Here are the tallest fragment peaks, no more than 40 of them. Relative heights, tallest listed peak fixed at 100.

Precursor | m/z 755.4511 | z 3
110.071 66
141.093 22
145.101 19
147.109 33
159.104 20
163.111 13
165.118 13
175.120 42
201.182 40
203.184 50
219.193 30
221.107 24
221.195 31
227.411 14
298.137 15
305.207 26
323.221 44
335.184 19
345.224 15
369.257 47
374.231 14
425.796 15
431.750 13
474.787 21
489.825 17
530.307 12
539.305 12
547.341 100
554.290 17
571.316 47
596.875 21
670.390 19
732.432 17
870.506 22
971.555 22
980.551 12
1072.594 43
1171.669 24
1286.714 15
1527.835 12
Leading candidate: [iTRAQ8plex]-K[iTRAQ8plex]IQDVTTSLVPEAVR
Assignment confidence: 99%
Runners-up: none found
Explained intensity: 48%
Backbone bonds with an ion: 11 of 14
Source protein: Resistin (RETN, A0A452FL64)
Order not fixed by the main ion series: S8-L9, P11-E12, A13-V14
Fragment ions:
110.071 66 ?
141.093 22 ?
145.101 19 ?
147.109 33 ?
159.104 20 ?
163.111 13 ?
165.118 13 ?
175.120 42 y1
201.182 40 ?
203.184 50 ?
219.193 30 ?
221.107 24 ?
221.195 31 ?
227.411 14 ?
298.137 15 internal-PEA
305.207 26 ?
323.221 44 ?
335.184 19 ?
345.224 15 y3
369.257 47 b1++
374.231 14 ?
425.796 15 b2++
431.750 13 ?
474.787 21 ?
489.825 17 b3++
530.307 12 ?
539.305 12 ?
547.341 100 b4++
554.290 17 y5-NH3
571.316 47 y5
596.875 21 b5++
670.390 19 y6
732.432 17 b8-H2O++
870.506 22 y8
971.555 22 y9
980.551 12 ?
1072.594 43 y10
1171.669 24 y11
1286.714 15 y12
1527.835 12 y14

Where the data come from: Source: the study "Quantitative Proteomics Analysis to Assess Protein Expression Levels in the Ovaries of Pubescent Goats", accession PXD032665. Sample species: Capra hircus. The sample: strain: Anhui white goat; material: ovary; itraq mix: prepubertal and pubertal ovaries. Digest: trypsin. Note that the instrument was Q Exactive HF.